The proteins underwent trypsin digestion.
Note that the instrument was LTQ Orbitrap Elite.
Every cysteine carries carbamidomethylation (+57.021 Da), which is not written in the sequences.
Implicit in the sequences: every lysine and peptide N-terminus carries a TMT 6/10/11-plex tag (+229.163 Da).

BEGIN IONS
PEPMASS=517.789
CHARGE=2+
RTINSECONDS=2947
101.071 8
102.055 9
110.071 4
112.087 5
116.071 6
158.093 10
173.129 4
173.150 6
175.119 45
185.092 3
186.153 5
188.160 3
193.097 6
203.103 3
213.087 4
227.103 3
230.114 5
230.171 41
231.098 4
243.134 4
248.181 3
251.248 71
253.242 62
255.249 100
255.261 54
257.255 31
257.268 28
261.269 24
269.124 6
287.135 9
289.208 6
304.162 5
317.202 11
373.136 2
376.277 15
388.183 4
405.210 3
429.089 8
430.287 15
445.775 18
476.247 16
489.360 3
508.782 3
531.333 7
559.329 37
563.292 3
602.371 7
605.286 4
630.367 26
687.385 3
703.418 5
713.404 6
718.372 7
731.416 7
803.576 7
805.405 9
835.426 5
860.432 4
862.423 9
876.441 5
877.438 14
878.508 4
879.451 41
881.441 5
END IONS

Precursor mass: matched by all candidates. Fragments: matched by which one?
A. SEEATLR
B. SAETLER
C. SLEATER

C, which is SLEATER. Matched b and y ions: 3 for A, 5 for B and 11 for C.

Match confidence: firm, 99%
Ions assigned:
Imm-E: 102.055
Imm-R-NH3: 112.087
y(1)-NH3: 158.093
y(1): 175.119
y(4)-NH3^2: 230.114
whole tag: 230.171
y(2)-NH3: 287.135
a(1): 289.208
y(2): 304.162
b(1): 317.202
y(3)-NH3: 388.183
y(3): 405.210
b(2): 430.287
y(4): 476.247
prec-H2O^2: 508.782
a(3): 531.333
b(3): 559.329
a(4): 602.371
y(5): 605.286
b(4): 630.367
a(5): 703.418
b(5)-H2O: 713.404
y(6): 718.372
b(5): 731.416